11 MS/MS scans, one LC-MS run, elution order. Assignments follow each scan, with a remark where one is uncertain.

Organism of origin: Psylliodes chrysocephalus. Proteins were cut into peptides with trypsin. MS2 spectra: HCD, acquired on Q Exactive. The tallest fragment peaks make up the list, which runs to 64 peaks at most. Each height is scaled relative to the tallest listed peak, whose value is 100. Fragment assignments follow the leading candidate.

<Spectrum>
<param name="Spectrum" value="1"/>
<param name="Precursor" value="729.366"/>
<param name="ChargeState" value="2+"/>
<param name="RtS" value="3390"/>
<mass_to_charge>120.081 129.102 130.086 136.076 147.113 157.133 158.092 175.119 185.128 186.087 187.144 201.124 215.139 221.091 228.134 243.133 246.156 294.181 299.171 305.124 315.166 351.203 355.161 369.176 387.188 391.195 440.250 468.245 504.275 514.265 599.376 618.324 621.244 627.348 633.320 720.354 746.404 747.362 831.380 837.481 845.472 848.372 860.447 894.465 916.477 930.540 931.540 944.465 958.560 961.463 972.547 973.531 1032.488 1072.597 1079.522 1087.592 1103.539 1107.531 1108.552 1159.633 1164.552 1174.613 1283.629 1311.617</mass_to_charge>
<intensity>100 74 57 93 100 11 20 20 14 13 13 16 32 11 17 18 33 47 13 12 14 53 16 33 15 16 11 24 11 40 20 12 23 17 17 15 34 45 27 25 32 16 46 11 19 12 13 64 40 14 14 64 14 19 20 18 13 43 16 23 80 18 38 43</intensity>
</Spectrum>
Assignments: 147.113 = y1 | 120.081 = F immonium | 136.076 = Y immonium | 1164.552 = b10 | 129.102 = y1-H2O | 944.465 = b8 | 130.086 = y1-NH3 | 351.203 = y3 | 294.181 = y2 | 1311.617 = b11 | 1107.531 = b9 | 514.265 = y4 | 1283.629 = a11 | 831.380 = b7 | 837.481 = y7 | 621.244 = b5 | 627.348 = y5 | 720.354 = parent-H2O++ | 221.091 = GY internal
Proposed peptide: C(+39.99)TGYRPILYGFK (65%); alternatively anything else (35%)

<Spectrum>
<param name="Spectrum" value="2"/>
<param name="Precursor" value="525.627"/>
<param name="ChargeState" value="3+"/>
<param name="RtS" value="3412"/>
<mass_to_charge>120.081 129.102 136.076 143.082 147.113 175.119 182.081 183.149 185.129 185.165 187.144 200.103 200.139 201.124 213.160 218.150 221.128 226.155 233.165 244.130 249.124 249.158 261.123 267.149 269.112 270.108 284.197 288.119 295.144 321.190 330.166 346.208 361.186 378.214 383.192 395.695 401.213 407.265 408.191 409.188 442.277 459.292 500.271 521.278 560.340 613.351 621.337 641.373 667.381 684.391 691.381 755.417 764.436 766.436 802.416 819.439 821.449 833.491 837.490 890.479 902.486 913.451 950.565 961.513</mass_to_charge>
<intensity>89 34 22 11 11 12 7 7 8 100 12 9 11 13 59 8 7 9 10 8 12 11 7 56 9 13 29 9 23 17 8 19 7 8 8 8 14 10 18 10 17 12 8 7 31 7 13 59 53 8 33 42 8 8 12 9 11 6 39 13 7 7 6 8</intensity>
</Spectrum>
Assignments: 185.165 = a2 | 213.160 = b2 | 129.102 = y1-H2O | 691.381 = y7 | 560.340 = y6 | 284.197 = b3 | 346.208 = y4 | 201.124 = y2-NH3 | 890.479 = y9 | 270.108 = ASE-H2O internal | 802.416 = y8-NH3 | 459.292 = y5 | 147.113 = y1 | 200.139 = y2-H2O | 819.439 = y8 | 200.103 = GAA internal | 288.119 = ASE internal | 218.150 = y2 | 500.271 = b5 | 684.391 = b7 | 330.166 = SEL internal | 961.513 = y10 | 613.351 = b6
Proposed peptide: VLASELAAQMTLGAAK isolated at M+1 (99%)

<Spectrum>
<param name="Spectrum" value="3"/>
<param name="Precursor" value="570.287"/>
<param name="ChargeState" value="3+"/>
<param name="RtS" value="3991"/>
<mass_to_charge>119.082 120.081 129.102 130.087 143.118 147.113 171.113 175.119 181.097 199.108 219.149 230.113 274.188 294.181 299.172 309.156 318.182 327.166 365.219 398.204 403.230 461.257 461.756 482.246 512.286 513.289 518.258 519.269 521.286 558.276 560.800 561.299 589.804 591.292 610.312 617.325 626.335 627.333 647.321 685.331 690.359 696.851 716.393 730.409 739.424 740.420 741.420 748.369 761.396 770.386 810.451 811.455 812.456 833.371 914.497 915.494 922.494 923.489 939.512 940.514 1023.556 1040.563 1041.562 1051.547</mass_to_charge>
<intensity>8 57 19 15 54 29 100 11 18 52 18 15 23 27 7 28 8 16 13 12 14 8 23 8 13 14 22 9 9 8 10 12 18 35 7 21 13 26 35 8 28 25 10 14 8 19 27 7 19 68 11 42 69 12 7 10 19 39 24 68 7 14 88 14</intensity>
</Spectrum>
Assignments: 591.292 = y5 | 147.113 = y1 | 690.359 = y6 | 761.396 = y7 | 129.102 = y1-H2O | 130.087 = y1-NH3 | 833.371 = b8
Proposed peptide: MGIDTISDLAVGC(+57.02)NLK isolated at M+2 (90%)

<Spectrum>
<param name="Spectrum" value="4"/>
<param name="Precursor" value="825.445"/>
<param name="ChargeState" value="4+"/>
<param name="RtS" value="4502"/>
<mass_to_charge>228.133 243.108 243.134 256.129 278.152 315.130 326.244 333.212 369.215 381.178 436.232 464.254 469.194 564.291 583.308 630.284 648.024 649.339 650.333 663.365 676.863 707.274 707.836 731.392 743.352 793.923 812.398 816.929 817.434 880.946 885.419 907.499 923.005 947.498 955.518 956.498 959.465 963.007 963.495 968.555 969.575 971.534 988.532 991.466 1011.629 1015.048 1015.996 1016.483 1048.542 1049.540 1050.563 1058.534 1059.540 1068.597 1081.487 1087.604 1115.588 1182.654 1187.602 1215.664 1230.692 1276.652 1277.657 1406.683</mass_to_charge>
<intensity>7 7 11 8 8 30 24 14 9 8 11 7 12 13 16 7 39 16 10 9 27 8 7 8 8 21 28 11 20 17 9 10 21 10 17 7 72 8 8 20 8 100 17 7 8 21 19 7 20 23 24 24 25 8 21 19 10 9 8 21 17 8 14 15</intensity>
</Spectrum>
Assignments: 971.534 = y19++ | 648.024 = y19+++ | 326.244 = b3 | 1050.563 = y21++ | 923.005 = y18++ | 1015.048 = y20++ | 1230.692 = y12 | 955.518 = b10 | 963.007 = y19-NH3++ | 381.178 = PPAD internal | 256.129 = ASP internal | 1068.597 = b11
Proposed peptide: IVLIGDGATDLEASPPADAFIGYGGNVIRPAVK isolated at M+2 (90%)

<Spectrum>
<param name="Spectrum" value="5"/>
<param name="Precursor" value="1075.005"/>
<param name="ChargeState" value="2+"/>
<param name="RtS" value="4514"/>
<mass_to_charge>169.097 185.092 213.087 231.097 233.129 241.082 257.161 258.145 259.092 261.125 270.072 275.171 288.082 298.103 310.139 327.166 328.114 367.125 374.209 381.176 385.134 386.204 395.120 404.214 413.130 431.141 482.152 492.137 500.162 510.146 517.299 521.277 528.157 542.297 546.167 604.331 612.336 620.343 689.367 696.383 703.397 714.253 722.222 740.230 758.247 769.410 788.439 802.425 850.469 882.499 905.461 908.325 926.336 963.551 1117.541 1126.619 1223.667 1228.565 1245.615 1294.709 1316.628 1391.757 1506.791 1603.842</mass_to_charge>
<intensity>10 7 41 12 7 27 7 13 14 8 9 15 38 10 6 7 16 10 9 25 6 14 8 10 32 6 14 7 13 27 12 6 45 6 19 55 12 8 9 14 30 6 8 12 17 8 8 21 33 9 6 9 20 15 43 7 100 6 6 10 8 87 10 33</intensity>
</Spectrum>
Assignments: 1223.667 = y10 | 1391.757 = y12 | 604.331 = y5 | 528.157 = b5-H2O | 213.087 = DP internal | 288.082 = GDD internal | 850.469 = y7 | 1603.842 = y14 | 413.130 = b4-H2O | 703.397 = y6 | 241.082 = b2-H2O | 381.176 = PDPA internal | 802.425 = y14++ | 926.336 = b9 | 546.167 = b5 | 758.247 = b7 | 328.114 = DDP internal | 963.551 = y8 | 275.171 = y2 | 696.383 = y12++ | 259.092 = b2 | 386.204 = y3-H2O | 258.145 = y2-NH3 | 517.299 = y4 | 231.097 = a2 | 612.336 = y10++ | 740.230 = b7-H2O | 298.103 = b3-H2O | 404.214 = y3 | 1294.709 = y11 | 169.097 = PA internal | 1506.791 = y13 | 908.325 = b9-H2O | 689.367 = PAPYLF internal | 374.209 = PYL internal | 620.343 = PYLFV internal | 261.125 = PY internal | 185.092 = DP-CO internal | 257.161 = y2-H2O | 1126.619 = y9 | 233.129 = PY-CO internal | 521.277 = PYLF internal | 385.134 = GDDP internal | 431.141 = b4 | 310.139 = PDP internal | 542.297 = PAPYL internal
Proposed peptide: Q(+0.98)EGDDPDPAPYLFVSLEQK (99%)

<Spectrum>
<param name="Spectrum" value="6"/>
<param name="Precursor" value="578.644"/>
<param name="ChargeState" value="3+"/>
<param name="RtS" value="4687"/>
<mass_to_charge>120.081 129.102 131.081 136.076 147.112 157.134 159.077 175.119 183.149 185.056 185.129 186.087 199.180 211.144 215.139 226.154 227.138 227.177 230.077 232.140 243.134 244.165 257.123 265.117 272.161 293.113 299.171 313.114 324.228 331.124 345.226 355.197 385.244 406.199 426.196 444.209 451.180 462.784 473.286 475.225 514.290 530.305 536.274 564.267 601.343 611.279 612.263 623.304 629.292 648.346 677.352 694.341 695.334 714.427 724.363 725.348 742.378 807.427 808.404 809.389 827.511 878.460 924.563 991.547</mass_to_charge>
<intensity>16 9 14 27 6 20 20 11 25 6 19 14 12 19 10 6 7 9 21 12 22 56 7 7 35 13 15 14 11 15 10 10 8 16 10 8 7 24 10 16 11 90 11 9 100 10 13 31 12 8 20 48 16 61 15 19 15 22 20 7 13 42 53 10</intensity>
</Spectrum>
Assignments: 244.165 = y2 | 694.341 = y6 | 878.460 = y8 | 272.161 = TLG internal | 623.304 = y5 | 136.076 = Y immonium | 807.427 = y7 | 230.077 = b2 | 725.348 = b7-NH3 | 724.363 = b7-H2O | 331.124 = b3 | 742.378 = b7 | 299.171 = LGQ internal | 313.114 = b3-H2O | 612.263 = b6-NH3 | 629.292 = b6 | 536.274 = y4 | 355.197 = y3-H2O | 611.279 = b6-H2O | 426.196 = b4-H2O | 991.547 = y9 | 129.102 = y1-H2O | 444.209 = b4 | 451.180 = ASYE internal | 227.138 = y2-NH3 | 226.154 = y2-H2O | 147.112 = y1
Proposed peptide: DNTLGQIIAIASYEPK isolated at M+1 (99%)

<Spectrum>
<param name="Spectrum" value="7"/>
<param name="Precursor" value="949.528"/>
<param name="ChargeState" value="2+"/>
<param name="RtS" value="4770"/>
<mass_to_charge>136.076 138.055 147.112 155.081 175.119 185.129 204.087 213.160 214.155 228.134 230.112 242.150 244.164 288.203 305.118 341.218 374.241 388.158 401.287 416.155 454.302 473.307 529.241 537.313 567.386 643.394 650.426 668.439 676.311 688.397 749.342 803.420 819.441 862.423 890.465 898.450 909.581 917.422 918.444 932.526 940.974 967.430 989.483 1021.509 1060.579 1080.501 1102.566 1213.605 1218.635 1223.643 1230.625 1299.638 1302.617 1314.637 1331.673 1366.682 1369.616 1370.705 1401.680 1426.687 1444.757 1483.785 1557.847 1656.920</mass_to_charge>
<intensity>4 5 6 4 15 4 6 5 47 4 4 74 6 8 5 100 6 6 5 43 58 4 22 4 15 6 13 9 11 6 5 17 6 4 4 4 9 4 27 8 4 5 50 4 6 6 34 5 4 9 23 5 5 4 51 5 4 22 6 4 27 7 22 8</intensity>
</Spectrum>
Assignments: 341.218 = b3 | 242.150 = b2 | 454.302 = b4 | 1331.673 = y11 | 989.483 = y8 | 214.155 = a2 | 1102.566 = y9 | 918.444 = y7 | 1444.757 = y12 | 1230.625 = y10 | 1557.847 = y13 | 803.420 = y6 | 567.386 = b5 | 175.119 = y1 | 650.426 = b6-H2O | 668.439 = b6 | 909.581 = b8 | 288.203 = y2 | 1656.920 = y14 | 643.394 = y5 | 213.160 = LV internal | 1213.605 = y10-NH3 | 401.287 = y3 | 1314.637 = y11-NH3 | 185.129 = LA internal | 230.112 = TQ internal
Proposed peptide: (+57.02)-ALVLLTQLADC(+57.02)NQLLR (70%); alternatively anything else (30%)

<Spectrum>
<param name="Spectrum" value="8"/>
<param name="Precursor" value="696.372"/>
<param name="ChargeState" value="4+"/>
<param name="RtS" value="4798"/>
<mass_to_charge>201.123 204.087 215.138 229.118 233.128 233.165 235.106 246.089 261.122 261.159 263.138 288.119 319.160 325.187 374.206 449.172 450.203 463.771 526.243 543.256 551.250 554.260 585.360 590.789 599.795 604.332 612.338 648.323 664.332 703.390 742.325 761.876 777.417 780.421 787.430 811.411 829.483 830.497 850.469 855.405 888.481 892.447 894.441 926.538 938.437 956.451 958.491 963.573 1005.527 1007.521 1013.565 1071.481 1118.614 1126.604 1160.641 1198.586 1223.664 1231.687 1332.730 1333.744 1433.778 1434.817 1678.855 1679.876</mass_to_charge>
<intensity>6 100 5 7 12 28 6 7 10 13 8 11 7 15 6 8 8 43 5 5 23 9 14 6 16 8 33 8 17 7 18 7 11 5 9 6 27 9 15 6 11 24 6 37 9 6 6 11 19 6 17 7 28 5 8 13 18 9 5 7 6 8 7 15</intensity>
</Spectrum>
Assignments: 463.771 = y8++ | 926.538 = y8 | 233.165 = a2 | 829.483 = y7 | 1013.565 = y9 | 599.795 = b11++ | 325.187 = NPL internal | 850.469 = b8-H2O | 585.360 = y5 | 1198.586 = b11 | 261.159 = b2 | 554.260 = PPFPD internal | 1160.641 = y10 | 648.323 = b12++ | 761.876 = b14++ | 811.411 = b15++ | 590.789 = b11-H2O++
Proposed peptide: IFSVIGNHESNPLNVFSPPFPDIIK isolated at M+1 (90%)

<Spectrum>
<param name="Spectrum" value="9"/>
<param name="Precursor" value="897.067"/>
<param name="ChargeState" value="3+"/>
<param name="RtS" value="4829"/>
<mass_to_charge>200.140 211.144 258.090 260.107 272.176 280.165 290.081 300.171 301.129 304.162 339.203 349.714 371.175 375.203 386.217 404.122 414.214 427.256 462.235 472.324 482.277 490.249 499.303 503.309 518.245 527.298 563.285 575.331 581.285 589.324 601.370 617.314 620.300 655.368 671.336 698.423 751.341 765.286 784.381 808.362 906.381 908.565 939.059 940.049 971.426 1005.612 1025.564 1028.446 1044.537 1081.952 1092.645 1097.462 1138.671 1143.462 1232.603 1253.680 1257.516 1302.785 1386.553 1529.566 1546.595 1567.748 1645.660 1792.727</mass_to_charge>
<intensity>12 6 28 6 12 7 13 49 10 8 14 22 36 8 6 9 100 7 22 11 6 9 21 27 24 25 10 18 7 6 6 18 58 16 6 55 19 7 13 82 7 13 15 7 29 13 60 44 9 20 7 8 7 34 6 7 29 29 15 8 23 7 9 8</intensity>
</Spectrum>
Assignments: 414.214 = b3 | 808.362 = y8 | 620.300 = y6 | 300.171 = b2 | 1028.446 = y10 | 371.175 = IPC(+57.02) internal | 971.426 = y9 | 1257.516 = y12 | 258.090 = PC(+57.02) internal | 527.298 = b4 | 518.245 = PC(+57.02)IF internal | 1546.595 = y14 | 462.235 = y4 | 499.303 = a4 | 1081.952 = y19++ | 751.341 = y7 | 617.314 = PC(+57.02)IFV internal | 1386.553 = y13 | 290.081 = C(+57.02)E internal | 784.381 = b6 | 272.176 = a2 | 301.129 = WN internal | 563.285 = y5 | 1044.537 = b8 | 1645.660 = y15 | 404.122 = C(+57.02)EN internal | 1529.566 = y14-NH3 | 1792.727 = y16 | 304.162 = y2 | 375.203 = y3 | 765.286 = y14-NH3++ | 211.144 = IP internal | 386.217 = a3 | 260.107 = VC(+57.02) internal
Proposed peptide: LWNIPC(+57.02)IFVC(+57.02)ENN(+0.98)GYGMGTSAER (98%)

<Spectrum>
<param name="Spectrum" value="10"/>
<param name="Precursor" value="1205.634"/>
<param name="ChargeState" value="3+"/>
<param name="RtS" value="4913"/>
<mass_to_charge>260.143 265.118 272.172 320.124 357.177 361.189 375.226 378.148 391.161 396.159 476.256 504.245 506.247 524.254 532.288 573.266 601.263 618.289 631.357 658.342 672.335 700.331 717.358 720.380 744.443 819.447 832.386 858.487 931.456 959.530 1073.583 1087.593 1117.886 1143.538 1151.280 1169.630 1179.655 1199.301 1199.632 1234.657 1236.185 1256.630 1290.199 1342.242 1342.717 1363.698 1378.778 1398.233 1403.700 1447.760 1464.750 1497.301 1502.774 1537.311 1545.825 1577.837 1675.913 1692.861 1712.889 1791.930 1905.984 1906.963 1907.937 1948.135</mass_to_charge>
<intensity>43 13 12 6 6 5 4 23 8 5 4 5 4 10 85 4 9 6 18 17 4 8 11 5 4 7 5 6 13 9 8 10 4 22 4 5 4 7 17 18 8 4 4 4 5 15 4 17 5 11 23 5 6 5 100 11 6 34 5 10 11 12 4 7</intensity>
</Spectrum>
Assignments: 1545.825 = y27++ | 260.143 = MK internal | 378.148 = b3-H2O | 1143.538 = y10 | 1199.632 = parent-NH3+++ | 1398.233 = y24++ | 658.342 = y6 | 265.118 = b2 | 931.456 = y8 | 1447.760 = y25++ | 524.254 = b4 | 1236.185 = b21++ | 1073.583 = y28+++ | 819.447 = b7 | 1199.301 = parent-H2O+++ | 357.177 = LEN internal | 1502.774 = y13 | 1537.311 = y27-NH3++ | 1403.700 = y12 | 361.189 = TMK internal | 1712.889 = y15 | 720.380 = b6 | 1497.301 = y26++ | 396.159 = b3 | 1342.242 = b23++ | 506.247 = b4-H2O | 375.226 = y3 | 1290.199 = y22++ | 1256.630 = y11 | 1179.655 = b20++
Proposed peptide: YTMKPVVSELENLLQRPIVFLPDC(+57.02)IGPEVEK isolated at M+1 (99%)

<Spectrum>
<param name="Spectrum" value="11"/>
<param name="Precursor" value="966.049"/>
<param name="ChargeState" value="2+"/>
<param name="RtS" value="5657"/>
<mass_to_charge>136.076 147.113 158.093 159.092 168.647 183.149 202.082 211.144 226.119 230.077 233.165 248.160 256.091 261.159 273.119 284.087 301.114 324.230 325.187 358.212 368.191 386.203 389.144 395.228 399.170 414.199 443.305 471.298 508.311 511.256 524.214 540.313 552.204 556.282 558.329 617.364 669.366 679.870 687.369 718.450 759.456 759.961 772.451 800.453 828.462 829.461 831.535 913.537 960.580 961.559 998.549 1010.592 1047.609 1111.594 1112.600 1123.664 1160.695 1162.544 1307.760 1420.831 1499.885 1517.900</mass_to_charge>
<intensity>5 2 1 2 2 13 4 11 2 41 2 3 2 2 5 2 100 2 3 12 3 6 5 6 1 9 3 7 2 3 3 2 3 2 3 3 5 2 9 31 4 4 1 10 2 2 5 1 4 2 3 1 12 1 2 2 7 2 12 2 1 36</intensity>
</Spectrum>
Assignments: 301.114 = b3 | 230.077 = b2 | 1517.900 = y13 | 718.450 = y6 | 183.149 = IP-CO internal | 358.212 = PIF internal | 1307.760 = y11 | 1047.609 = y9 | 211.144 = IP internal | 414.199 = b4 | 687.369 = PIFLSE internal | 471.298 = IPIF internal | 1160.695 = y10 | 386.203 = a4 | 395.228 = y3 | 273.119 = a3 | 831.535 = y7 | 960.580 = y8 | 759.961 = y13++ iso1 | 202.082 = a2 | 759.456 = y13++ | 511.256 = b5 | 248.160 = y2 | 558.329 = PIFLS internal | 1420.831 = y12 | 508.311 = y4 | 147.113 = y1 | 261.159 = IF internal | 324.230 = IPI internal | 233.165 = IF-CO internal | 1499.885 = y13-H2O
Proposed peptide: (+57.02)-GDAIPIFLSEIPLLFTK (75%); alternatively anything else (25%)